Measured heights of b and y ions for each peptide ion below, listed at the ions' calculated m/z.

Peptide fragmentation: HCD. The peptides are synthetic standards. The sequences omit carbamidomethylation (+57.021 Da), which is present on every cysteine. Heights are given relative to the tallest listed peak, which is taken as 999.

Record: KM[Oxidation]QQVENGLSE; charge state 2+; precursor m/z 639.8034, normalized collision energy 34
148.060 : 509 = y1
235.092 : 999 = y2
276.138 : 40 = b2
316.165 : 20 = b5++
348.177 : 20 = y3
380.687 : 30 = b6++
405.198 : 10 = y4
437.708 : 20 = b7++
466.219 : 280 = b8++
532.255 : 50 = b4
631.323 : 180 = b5
760.366 : 100 = b6
874.409 : 40 = b7
931.430 : 200 = b8
1044.514 : 70 = b9
1131.546 : 10 = b10

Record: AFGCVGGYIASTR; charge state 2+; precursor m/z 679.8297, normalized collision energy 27
175.119 : 20 = y1
219.113 : 130 = b2
276.134 : 70 = b3
276.167 : 30 = y2
363.199 : 80 = y3
434.236 : 130 = y4
436.165 : 110 = b4
462.251 : 10 = y9++
535.233 : 70 = b5
542.266 : 50 = y10++
547.320 : 110 = y5
570.777 : 40 = y11++
592.255 : 20 = b6
644.311 : 50 = y12++
710.383 : 70 = y6
767.405 : 170 = y7
812.340 : 20 = b8
824.426 : 999 = y8
923.495 : 360 = y9
925.424 : 20 = b9
1083.525 : 60 = y10
1140.547 : 270 = y11

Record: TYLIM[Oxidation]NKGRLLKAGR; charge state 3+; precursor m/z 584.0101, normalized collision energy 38
175.119 : 591 = y1
232.140 : 61 = y2
265.118 : 999 = b2
303.178 : 102 = y3
378.202 : 143 = b3
431.272 : 102 = y4
435.785 : 163 = y8++
499.833 : 143 = y9++
544.357 : 61 = y5
556.854 : 367 = y10++
630.372 : 449 = y11++
657.441 : 122 = y6
686.914 : 367 = y12++
743.456 : 367 = y13++
824.988 : 61 = y14++

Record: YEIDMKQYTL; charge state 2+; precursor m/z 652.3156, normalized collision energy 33
132.102 : 130 = y1
233.150 : 240 = y2
293.113 : 999 = b2
406.197 : 30 = b3
506.263 : 70 = y8++
521.224 : 70 = b4
524.271 : 40 = y4
652.366 : 160 = y5
780.360 : 50 = b6
783.407 : 110 = y6
898.434 : 140 = y7
908.418 : 120 = b7
1011.518 : 120 = y8
1071.482 : 50 = b8
1140.561 : 20 = y9

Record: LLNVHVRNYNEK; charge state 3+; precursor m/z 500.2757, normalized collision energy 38
147.113 : 549 = y1
227.175 : 380 = b2
276.155 : 220 = y2
341.218 : 110 = b3
390.198 : 210 = y3
412.206 : 30 = y6++
440.287 : 20 = b4
461.741 : 100 = y7++
530.270 : 999 = y8++
553.262 : 90 = y4
577.346 : 20 = b5
579.804 : 400 = y9++
636.826 : 799 = y10++
667.305 : 90 = y5
676.857 : 20 = b11++
693.368 : 470 = y11++
823.406 : 370 = y6
922.474 : 539 = y7
1059.533 : 589 = y8
1158.601 : 70 = y9
1272.644 : 20 = y10